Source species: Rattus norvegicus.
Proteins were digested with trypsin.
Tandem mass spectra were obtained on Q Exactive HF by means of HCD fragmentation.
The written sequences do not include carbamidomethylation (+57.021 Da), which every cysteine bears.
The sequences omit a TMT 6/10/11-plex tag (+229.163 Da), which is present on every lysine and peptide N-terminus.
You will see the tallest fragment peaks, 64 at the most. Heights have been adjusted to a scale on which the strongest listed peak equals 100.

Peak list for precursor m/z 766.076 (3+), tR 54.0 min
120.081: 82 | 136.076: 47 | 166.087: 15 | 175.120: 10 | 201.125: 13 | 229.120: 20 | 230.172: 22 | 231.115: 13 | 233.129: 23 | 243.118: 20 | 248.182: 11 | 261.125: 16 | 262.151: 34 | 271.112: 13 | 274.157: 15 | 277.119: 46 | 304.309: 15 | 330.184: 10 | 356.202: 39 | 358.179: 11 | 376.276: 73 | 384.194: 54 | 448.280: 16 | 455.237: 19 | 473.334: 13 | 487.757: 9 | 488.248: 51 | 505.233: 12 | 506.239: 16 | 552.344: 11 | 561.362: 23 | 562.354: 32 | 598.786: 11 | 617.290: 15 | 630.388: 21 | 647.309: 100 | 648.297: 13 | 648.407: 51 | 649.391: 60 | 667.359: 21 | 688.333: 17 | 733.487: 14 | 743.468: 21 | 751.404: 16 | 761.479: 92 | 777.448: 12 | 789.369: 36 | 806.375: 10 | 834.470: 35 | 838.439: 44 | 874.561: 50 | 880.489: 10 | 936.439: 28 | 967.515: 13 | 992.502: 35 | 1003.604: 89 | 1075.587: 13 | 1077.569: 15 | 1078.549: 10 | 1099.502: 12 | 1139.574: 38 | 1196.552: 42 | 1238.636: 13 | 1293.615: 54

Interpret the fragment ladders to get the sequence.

A precursor at m/z 766.076 with charge 3+ means a neutral mass of 2295.206 Da.

y ions in order from the C-terminus, measured from water plus a proton (19.018):
y1 175.120: +156.102 = R
y2 262.151: +87.031 = S
y4 488.248: +226.097 = tentatively E + P, order unknown
y5 617.290: +129.042 = E
y6 688.333: +71.043 = A
y7 789.369: +101.036 = T
y8 936.439: +147.070 = F
y9 1099.502: +163.063 = Y
y10 1196.552: +97.050 = P
y11 1293.615: +97.063 = P
MH+ - last y ion: 1002.60 = a gap, not read here

The b-ion series, read from the N-terminus, with a start of 1.007 (one proton):
b2 448.280: +447.273 = tentatively A + F, after taking off the terminal +229.16, order unknown
b3 561.362: +113.082 = L/I
b5 761.479: +200.117 = tentatively L/I + S, or T + V, order unknown
b6 874.561: +113.082 = L/I
b7 1003.604: +129.043 = E

That gives <447.273>L<200.117>LEPPYFTAE<226.097>SR; these steps do not settle the rest. Any L could be I.

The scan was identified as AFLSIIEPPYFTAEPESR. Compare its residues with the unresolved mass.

- [TMT6plex]-AF: calculated 447.268, observed 447.273
- SI: calculated 200.116, observed 200.117
- PE: calculated 226.095, observed 226.097
Peptide mass: 2295.199 Da (calculated).

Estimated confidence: 0.99
Labelled peaks: [(120.081, "immonium F"), (136.076, "immonium Y"), (175.120, "y(1)"), (201.125, "int LS"), (230.172, "cleaved tag"), (233.129, "int PY-CO"), (261.125, "int PY"), (262.151, "y(2)"), (358.179, "int PPY"), (448.280, "b(2)"), (488.248, "y(4)"), (561.362, "b(3)"), (598.786, "y(10)++"), (617.290, "y(5)"), (630.388, "b(4)-H2O"), (647.309, "y(11)++"), (688.333, "y(6)"), (733.487, "a(5)"), (743.468, "b(5)-H2O"), (761.479, "b(5)"), (789.369, "y(7)"), (874.561, "b(6)"), (936.439, "y(8)"), (1003.604, "b(7)"), (1099.502, "y(9)"), (1196.552, "y(10)"), (1293.615, "y(11)")]